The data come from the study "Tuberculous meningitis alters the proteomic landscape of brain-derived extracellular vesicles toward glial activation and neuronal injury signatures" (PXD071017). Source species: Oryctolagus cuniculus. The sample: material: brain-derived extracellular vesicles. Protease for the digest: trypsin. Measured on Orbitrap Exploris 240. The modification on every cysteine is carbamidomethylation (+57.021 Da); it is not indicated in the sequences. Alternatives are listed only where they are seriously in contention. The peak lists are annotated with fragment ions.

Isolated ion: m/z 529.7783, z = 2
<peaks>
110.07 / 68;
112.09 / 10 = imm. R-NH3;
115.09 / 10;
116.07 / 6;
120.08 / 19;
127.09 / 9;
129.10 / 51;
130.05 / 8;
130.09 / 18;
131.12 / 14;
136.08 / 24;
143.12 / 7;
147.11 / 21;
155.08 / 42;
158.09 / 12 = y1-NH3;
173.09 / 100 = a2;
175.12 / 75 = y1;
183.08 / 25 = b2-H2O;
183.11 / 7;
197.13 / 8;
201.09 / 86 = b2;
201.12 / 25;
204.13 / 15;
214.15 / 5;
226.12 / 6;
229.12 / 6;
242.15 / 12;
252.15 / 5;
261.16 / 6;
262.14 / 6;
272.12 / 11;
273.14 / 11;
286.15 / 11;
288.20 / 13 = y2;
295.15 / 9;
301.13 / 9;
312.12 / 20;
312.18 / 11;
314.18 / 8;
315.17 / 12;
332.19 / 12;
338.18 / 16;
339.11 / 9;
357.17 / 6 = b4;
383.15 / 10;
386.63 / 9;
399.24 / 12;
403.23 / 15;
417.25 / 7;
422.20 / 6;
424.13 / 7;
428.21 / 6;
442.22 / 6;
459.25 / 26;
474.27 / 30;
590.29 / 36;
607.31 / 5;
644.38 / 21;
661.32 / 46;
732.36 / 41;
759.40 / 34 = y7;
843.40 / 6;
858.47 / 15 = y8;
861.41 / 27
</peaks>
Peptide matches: {"EAVGEADVLR": "98%"}
Theoretical neutral mass: 1057.5404 Da
Mass error: +1.6 ppm
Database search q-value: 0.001
Measured neutral mass: 1057.542 Da
Order not shown by the fragments: E1-A2, E5-V8